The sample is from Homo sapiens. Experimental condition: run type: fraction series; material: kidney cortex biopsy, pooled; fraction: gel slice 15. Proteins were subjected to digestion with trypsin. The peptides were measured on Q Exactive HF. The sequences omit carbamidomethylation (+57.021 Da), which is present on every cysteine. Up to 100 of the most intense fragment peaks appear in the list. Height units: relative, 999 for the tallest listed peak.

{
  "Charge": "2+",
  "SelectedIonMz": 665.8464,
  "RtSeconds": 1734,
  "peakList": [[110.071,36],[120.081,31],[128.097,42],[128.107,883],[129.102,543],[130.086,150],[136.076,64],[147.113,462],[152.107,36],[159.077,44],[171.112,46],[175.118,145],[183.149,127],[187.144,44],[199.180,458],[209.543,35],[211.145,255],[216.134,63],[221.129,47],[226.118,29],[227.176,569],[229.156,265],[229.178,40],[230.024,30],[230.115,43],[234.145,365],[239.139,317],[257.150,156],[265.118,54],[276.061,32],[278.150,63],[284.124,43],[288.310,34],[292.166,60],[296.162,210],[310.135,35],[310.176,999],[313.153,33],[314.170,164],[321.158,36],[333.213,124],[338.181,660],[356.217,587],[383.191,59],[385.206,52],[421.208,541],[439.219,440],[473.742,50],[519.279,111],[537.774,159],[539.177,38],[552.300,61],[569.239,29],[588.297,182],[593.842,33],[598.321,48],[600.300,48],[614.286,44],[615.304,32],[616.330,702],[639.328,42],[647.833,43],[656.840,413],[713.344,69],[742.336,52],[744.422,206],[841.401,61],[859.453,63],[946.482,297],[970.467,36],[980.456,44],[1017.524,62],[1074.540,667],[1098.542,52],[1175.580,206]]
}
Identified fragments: 147.113 y1 +K; 234.145 y2 +S; 333.213 y3 +V; 519.279 y5 +GE; 616.330 y6 +P; 744.422 y7 +K; 859.453 y8 +D; 946.482 y9 +S; 473.742 y9++; 1017.524 y10 +A; 1074.540 y11 +G; 537.774 y11++; 1175.580 y12 +T; 588.297 y12++; 257.150 b2 +(+42.01)-LT; 314.170 b3 +G; 385.206 b4 +A; 129.102 y1-H2O; 130.086 y1-NH3; 216.134 y2-H2O; 598.321 y6-H2O; 239.139 b2-H2O; 296.162 b3-H2O; 980.456 b10-H2O; 128.107 a1; 229.156 a2; 656.840 prec-H2O++; 159.077 int(TG); 230.115 int(TGA); 284.124 int(PGE); 383.191 int(PGEV)
Leading candidate: (+42.01)-LTGASDKPGEVSK, probable
Modified residues: acetylation on the N-terminus | Elemental formula: C56H95N15O22 | Mass error: +0.5 ppm | Explained intensity: 53% | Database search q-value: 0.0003 | From protein: Gamma-butyrobetaine dioxygenase (BBOX1, O75936) | Residues: 152-164 | Measured neutral mass: 1329.678 Da